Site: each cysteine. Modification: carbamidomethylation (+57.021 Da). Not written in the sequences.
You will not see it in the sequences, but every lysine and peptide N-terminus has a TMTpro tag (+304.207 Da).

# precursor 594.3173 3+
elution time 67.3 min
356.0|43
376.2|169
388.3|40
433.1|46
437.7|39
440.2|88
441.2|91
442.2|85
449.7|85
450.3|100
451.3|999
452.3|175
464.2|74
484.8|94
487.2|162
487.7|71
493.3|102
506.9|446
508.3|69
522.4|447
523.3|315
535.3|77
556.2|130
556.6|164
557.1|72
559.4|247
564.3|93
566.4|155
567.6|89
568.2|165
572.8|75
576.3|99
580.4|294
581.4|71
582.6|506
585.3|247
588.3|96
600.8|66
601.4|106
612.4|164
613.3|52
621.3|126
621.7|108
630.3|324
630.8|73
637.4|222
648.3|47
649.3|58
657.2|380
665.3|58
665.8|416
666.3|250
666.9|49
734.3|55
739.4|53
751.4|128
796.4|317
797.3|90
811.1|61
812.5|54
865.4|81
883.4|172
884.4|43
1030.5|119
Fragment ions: 451.3 y1 +K, 522.4 y2 +A, 637.4 y3 +D, 751.4 y4 +N, 376.2 y4++, 450.3 y5++ +F, 493.3 y6++ +S, 649.3 b4, 796.4 b5 +F, 883.4 b6 +S, 1030.5 b7 +F, 572.8 b8++ +N, 630.3 b9++ +D, 665.8 b10++ +A, 865.4 b6-H2O, 506.9 b7-H2O++, 564.3 a3, 621.3 b9-H2O++ or a4, 588.3 precursor-H2O+++, 452.3 y1 13C, 797.3 b5 13C, 884.4 b6 13C
Putative peptide: EGTGFSFNDAK
Confidence: 99%
Modifications: only the fixed ones; Chemical formula: C67[13C]14H123N15[15N]4O25; Precursor mass error: +0.7 ppm; Share of listed intensity explained: 48%; Cleavages seen: 7 of 10; Stretches of unproven order: E1-G4

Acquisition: Taxon: Streptomyces formicae. The sample: material: whole-cell biomass; medium: SFM agar; time: 5 days growth. Cleaved with trypsin. The spectra come from Orbitrap Eclipse, and fragmentation was by CID. Fragment m/z values are accurate only to about 0.5.